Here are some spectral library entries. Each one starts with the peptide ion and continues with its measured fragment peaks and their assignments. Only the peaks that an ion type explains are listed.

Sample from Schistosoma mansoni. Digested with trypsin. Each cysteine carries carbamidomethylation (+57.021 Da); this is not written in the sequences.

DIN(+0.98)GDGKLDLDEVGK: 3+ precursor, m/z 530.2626
[1073.582,2] <y10>
[929.421,4] <b9>
[888.467,20] <y8>
[814.393,2] <b8>
[775.384,13] <y7>
[701.308,4] <b7>
[683.302,1] <b7-H2O>
[660.359,6] <y6>
[642.350,1] <y6-H2O>
[547.273,4] <y5>
[432.247,4] <y4>
[414.235,3] <y4-H2O>
[344.145,2] <b3>
[303.202,7] <y3>
[288.084,1] <N(+0.98)GD internal>
[245.077,4] <DE internal>
[229.118,8] <b2>
[204.134,21] <y2>
[201.124,100] <a2>
[187.108,3] <y2-NH3>
[186.124,10] <y2-H2O>
[173.056,3] <N(+0.98)G internal>
[147.113,7] <y1>
[145.061,2] <N(+0.98)G-CO internal>
[130.087,6] <y1-NH3>
[129.102,34] <y1-H2O>
Confidence in the match: 98%

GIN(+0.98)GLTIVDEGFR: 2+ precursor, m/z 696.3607
[1221.608,50] <y11>
[1106.585,22] <y10>
[1049.560,16] <y9>
[936.475,79] <y8>
[835.428,49] <y7>
[722.345,83] <y6>
[623.277,30] <y5>
[508.251,76] <y4>
[379.207,30] <y3>
[343.161,9] <b4>
[315.166,23] <a4>
[286.138,10] <b3>
[258.143,21] <a3>
[229.118,10] <IN(+0.98) internal>
[215.139,15] <LT internal>
[215.102,10] <VD internal>
[213.159,23] <IV internal>
[201.123,19] <IN(+0.98)-CO internal>
[197.128,13] <LT-H2O internal>
[187.144,16] <LT-CO internal>
[185.165,31] <IV-CO internal>
[175.119,39] <y1>
[171.112,20] <b2>
[143.118,100] <a2>
[120.081,94] <immonium F>
[102.055,14] <immonium E>
Confidence in the match: 99%

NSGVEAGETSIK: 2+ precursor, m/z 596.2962
[990.510,52] <y10>
[933.484,20] <y9>
[834.421,100] <y8>
[816.408,17] <y8-H2O>
[705.377,93] <y7>
[634.338,82] <y6>
[448.277,50] <y4>
[347.229,16] <y3>
[259.104,49] <b3>
[242.077,14] <b3-NH3>
[241.093,11] <b3-H2O>
[202.082,92] <b2>
[187.071,6] <GE internal>
[185.057,8] <b2-NH3>
[174.087,35] <a2>
[157.097,6] <GV internal>
[147.113,70] <y1>
[130.086,21] <y1-NH3>
[129.103,70] <y1-H2O>
[129.066,8] <AG internal>
[102.055,10] <immonium E>
[101.072,11] <AG-CO internal>
[87.056,11] <a1>
[86.097,38] <immonium L/I>
[84.081,58] <immonium K-NH3>
[84.045,18] <immonium E-H2O>
Confidence in the match: 99%